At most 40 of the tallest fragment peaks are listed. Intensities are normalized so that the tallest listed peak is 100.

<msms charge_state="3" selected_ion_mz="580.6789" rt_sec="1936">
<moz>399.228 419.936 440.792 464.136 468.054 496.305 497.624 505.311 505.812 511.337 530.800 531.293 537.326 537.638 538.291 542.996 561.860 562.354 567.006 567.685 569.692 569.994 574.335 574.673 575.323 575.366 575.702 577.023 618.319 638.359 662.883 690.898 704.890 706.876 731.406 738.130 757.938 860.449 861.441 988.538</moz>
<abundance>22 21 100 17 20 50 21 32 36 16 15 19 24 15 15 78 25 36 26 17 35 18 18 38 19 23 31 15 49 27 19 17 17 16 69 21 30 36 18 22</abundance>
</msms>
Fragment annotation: {"y4+": 531.293, "y5+": 618.319, "y6+": 731.406, "y7+": 860.449, "y8+": 988.538, "y13+++": 542.996, "b4+": 511.337, "b7++": 440.792, "b8++": 505.311, "b9++": 561.860, "b11++": 662.883, "b8-H2O++": 496.305, "parent-H2O+++": 574.673, "b8++ M+1": 505.812}
Leading candidate: (+42.01)-ALKRIQKELSDLQR
Est. probability: 99%
Mods: acetylation on the N-terminus | Calculated mass: 1739.0054 Da | Share of listed intensity explained: 52% | Bond coverage: 8 of 13 | From protein: Ubiquitin-conjugating enzyme E2 D1 (Ube2d1, P61080) | Taxon: Mus musculus

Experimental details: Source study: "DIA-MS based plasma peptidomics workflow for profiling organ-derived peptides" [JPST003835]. Sample species: Mus musculus. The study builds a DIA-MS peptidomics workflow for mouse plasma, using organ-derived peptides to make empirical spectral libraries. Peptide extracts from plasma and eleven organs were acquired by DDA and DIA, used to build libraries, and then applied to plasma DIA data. Experimental condition: material: muscle; extract: endogenous peptide extract. Protease digestion: not performed. Instrument = timsTOF HT.